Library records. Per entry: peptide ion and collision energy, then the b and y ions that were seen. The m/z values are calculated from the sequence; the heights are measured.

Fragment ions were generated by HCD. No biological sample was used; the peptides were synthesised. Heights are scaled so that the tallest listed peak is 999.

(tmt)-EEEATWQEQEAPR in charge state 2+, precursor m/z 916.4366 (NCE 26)
	{343.209, 999} y3
	{617.298, 819} b3
	{1489.664, 769} b10
	{1215.575, 709} y10
	{1232.563, 679} b8
	{600.310, 669} y5
	{488.255, 649} b2
	{359.213, 549} b1
	{789.383, 549} b5
	{1473.661, 519} y12
	{1344.618, 509} y11
	{688.335, 500} b4
	{1560.702, 470} b11
	{1144.538, 450} y9
	{272.172, 430} y2
	{1103.521, 380} b7
	{1043.490, 370} y8
	{975.462, 360} b6
	{857.411, 330} y7
	{1360.622, 230} b9
	{729.353, 200} y6
	{472.251, 130} y4
	{175.119, 100} y1
	{1657.754, 70} b12

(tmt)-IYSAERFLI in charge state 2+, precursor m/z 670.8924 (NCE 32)
	{343.254, 999} b1
	{998.531, 999} y8
	{475.269, 749} b6++
	{605.345, 749} b8++
	{548.355, 250} y4
	{664.387, 250} b4
	{793.429, 250} b5
	{835.467, 250} y7

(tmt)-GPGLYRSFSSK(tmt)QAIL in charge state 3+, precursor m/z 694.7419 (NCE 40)
	{554.350, 999} b4
	{287.192, 609} b1
	{441.266, 460} b3
	{717.413, 330} b5
	{898.517, 270} y14++
	{437.261, 220} b6++
	{884.001, 200} b12++
	{888.572, 90} y6
	{975.604, 90} y7
	{245.186, 80} y2
	{132.102, 70} y1
	{480.777, 70} b7++
	{819.972, 70} b11++
	{1209.704, 70} y9
	{1281.679, 70} b10
	{801.540, 50} y5
	{919.520, 50} b13++
	{597.827, 40} b9++
	{849.991, 40} y13++
	{1122.672, 40} y8
	{384.244, 30} b2

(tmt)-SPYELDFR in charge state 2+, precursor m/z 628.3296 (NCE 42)
	{322.187, 999} y2
	{175.119, 230} y1
	{317.202, 210} b1
	{706.361, 150} b4
	{934.472, 100} b6
	{577.318, 80} b3
	{939.457, 50} y7
	{550.298, 40} y4
	{819.445, 20} b5
	{842.404, 20} y6
	{414.255, 10} b2
	{437.214, 10} y3

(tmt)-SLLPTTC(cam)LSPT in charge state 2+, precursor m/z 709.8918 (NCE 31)
	{217.118, 999} y2
	{543.370, 759} b3
	{1202.665, 689} b9
	{1002.549, 400} b7
	{1115.633, 330} b8
	{842.518, 240} b6
	{741.471, 180} b5
	{304.150, 160} y3
	{430.286, 160} b2
	{120.066, 20} y1
	{317.202, 20} b1
	{876.413, 10} y8

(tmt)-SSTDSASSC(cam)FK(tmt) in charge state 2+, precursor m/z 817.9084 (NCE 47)
	{620.309, 999} b4
	{317.202, 400} b1
	{707.341, 310} b5
	{376.276, 290} y1
	{404.234, 270} b2
	{523.344, 240} y2
	{778.378, 150} b6
	{770.407, 130} y4
	{683.375, 110} y3
	{505.282, 100} b3
	{865.410, 100} b7
	{857.439, 90} y5
	{1015.508, 60} y7
	{952.442, 50} b8
	{1130.535, 40} y8

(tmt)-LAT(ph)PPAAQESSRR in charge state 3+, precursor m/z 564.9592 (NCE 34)
	{549.786, 999} y10++
	{175.119, 100} y1
	{501.260, 70} y9++
	{253.146, 40} y4++
	{343.254, 40} b1
	{414.291, 30} b2
	{417.215, 20} y7++
	{505.284, 20} y4
	{595.305, 20} b3
	{692.358, 20} b4
	{381.696, 10} y6++
	{634.327, 10} y5
	{759.879, 10} b12++